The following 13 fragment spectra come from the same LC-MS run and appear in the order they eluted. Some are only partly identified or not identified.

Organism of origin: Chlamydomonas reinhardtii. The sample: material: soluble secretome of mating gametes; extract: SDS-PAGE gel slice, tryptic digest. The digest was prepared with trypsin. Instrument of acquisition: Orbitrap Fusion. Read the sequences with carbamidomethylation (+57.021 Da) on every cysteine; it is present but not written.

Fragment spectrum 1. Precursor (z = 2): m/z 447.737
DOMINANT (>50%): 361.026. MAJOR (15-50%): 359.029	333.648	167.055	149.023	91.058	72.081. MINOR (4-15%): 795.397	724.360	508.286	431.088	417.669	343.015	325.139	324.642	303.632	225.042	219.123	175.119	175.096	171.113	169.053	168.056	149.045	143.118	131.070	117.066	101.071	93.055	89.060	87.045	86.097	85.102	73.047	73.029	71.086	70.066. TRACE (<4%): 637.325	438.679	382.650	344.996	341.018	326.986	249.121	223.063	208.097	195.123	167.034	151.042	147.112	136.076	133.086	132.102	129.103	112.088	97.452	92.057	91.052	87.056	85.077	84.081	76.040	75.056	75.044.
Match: no reliable match

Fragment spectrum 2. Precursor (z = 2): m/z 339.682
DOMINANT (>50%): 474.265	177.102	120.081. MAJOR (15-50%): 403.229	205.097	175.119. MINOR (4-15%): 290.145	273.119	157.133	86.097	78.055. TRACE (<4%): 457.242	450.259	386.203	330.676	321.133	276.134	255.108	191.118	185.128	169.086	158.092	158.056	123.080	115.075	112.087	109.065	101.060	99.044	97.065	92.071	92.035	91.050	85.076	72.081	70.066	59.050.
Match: not identified

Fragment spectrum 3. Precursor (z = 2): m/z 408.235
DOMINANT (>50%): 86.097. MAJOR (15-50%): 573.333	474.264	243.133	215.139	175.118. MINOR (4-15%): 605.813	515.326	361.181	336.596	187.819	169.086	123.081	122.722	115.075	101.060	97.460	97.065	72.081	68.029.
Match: LEVLADR, 0.80 / anything else, 0.20
Peak annotations:
  86.097 Imm-L/I
  215.139 a2
  573.333 y5
  243.133 b2
  474.264 y4
  175.118 y1
  72.081 Imm-V
  361.181 y3

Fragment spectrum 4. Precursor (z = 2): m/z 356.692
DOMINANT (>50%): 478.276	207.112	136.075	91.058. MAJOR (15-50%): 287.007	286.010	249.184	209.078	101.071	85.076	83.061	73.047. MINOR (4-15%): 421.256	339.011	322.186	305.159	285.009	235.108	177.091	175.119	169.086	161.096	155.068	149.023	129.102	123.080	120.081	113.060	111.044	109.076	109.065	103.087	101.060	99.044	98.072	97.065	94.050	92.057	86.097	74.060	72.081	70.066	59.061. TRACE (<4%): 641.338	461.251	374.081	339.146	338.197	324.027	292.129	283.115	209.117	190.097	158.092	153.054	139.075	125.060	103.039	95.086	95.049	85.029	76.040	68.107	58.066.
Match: no reliable match

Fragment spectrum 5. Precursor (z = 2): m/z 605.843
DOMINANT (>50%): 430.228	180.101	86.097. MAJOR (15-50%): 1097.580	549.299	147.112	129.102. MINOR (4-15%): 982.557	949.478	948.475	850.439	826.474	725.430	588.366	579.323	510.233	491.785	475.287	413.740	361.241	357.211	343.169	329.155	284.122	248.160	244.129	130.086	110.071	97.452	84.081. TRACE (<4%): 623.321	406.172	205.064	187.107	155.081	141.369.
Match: no confident match

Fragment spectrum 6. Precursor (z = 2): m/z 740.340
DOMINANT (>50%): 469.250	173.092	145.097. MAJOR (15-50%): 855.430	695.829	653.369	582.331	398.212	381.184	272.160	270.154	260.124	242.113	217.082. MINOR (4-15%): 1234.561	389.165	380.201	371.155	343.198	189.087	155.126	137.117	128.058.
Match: unassigned

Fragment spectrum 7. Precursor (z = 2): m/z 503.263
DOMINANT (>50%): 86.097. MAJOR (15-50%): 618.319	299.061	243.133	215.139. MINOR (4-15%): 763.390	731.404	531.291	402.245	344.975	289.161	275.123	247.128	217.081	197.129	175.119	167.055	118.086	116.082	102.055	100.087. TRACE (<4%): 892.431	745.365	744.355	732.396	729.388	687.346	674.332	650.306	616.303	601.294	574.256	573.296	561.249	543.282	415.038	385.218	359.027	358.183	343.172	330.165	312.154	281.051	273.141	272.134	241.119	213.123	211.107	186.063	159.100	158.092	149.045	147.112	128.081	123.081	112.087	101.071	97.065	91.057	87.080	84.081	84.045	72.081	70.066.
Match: unassigned

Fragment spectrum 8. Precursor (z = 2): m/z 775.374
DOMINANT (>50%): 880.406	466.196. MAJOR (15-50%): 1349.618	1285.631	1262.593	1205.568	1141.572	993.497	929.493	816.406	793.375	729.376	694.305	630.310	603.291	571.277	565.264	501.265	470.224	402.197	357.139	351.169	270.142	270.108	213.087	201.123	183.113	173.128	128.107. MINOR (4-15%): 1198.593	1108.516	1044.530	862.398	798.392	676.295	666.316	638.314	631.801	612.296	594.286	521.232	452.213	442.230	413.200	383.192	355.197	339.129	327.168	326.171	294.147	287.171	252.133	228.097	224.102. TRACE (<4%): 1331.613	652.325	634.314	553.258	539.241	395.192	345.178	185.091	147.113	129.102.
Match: not identified

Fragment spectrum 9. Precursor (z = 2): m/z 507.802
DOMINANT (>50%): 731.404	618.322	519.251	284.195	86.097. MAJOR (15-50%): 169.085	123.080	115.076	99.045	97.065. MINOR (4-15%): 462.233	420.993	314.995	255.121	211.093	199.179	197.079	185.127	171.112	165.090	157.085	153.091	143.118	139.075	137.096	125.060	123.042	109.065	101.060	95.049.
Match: unknown

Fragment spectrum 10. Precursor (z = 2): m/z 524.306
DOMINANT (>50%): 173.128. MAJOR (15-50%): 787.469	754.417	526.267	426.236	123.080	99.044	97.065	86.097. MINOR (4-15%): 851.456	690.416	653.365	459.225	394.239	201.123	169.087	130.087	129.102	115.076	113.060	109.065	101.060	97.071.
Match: no confident match

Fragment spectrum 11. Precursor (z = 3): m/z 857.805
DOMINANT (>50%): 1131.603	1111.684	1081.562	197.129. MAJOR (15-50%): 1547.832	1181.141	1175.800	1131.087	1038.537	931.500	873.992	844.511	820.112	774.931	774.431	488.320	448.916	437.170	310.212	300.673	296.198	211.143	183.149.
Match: unknown

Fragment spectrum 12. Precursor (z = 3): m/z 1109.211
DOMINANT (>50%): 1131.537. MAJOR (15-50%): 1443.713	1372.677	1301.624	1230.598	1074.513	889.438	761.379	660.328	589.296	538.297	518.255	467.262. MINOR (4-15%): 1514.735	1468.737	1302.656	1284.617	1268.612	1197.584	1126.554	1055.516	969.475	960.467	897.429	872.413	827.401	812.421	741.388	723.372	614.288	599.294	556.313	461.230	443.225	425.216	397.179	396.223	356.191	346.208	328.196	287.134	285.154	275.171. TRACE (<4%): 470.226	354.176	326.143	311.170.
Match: no confident match

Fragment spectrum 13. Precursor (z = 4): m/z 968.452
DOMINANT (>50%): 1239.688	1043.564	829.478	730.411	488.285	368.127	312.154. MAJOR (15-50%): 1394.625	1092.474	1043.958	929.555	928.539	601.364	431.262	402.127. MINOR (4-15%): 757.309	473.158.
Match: unknown